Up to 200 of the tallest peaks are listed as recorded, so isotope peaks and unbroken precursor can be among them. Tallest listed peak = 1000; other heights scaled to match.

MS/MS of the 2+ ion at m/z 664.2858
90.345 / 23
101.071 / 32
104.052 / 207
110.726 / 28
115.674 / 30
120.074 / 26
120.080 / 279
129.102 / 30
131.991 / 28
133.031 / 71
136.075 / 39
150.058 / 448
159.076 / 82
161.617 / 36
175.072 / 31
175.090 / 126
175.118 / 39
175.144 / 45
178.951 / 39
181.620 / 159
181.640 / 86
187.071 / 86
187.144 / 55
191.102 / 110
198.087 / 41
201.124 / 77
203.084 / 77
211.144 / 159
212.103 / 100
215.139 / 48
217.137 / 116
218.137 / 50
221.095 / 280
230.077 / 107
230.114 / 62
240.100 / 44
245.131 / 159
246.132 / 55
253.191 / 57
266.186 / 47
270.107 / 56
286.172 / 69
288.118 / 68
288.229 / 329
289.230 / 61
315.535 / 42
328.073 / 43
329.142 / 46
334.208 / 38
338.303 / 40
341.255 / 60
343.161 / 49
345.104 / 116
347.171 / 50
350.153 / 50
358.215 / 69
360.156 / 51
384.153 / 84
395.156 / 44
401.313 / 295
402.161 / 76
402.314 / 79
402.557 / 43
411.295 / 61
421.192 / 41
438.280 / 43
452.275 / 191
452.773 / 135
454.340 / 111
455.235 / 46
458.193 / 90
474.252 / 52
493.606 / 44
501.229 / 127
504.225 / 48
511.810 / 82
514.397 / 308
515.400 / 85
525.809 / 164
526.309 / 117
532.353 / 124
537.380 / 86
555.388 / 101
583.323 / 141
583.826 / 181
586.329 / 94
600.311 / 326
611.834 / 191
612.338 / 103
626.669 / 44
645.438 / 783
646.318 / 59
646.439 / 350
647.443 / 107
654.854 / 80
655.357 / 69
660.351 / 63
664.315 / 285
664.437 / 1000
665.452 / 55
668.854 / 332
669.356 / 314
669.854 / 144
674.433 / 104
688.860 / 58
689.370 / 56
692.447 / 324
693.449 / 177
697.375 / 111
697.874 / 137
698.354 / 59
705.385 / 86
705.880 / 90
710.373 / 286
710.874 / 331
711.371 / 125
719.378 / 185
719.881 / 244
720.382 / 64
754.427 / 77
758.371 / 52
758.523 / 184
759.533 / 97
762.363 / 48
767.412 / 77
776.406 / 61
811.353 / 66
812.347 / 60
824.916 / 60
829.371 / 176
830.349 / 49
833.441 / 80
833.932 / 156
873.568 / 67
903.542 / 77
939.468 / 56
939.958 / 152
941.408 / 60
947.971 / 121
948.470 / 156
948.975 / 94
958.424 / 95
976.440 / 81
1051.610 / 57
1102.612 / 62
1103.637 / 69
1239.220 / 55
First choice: DATNVEQAFMAM
Match confidence: high, 99%
Formula: C55H86N14O20S2 | Theoretical neutral mass: 1326.5584 Da | Precursor error: -1.0 ppm | Cleavages seen: 8 of 11 | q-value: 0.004 | Termini: one end was not made by the enzyme
Annotation: 150.058 = y1, 221.095 = y2, 187.071 = b2, 288.118 = b3, 402.161 = b4, 501.229 = b5, 829.371 = b8, 976.440 = b9, 203.084 = y2-H2O, 270.107 = b3-H2O, 384.153 = b4-H2O, 811.353 = b8-H2O, 958.424 = b9-H2O, 159.076 = a2, 101.071 = immonium Q, 104.052 = immonium M, 120.080 = immonium F

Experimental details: The sample comes from Arabidopsis thaliana. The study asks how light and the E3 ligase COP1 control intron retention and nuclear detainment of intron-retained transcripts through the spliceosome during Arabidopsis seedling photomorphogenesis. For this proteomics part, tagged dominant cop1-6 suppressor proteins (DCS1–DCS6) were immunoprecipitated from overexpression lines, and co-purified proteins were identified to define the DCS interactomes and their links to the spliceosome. Conditions of this sample: genotype: DCS2 overexpression (YFP tag); treatment: immunoprecipitation bait DCS2 (YFP tag). Protein digestion was performed with trypsin. Spectra were recorded on Orbitrap Fusion using HCD fragmentation.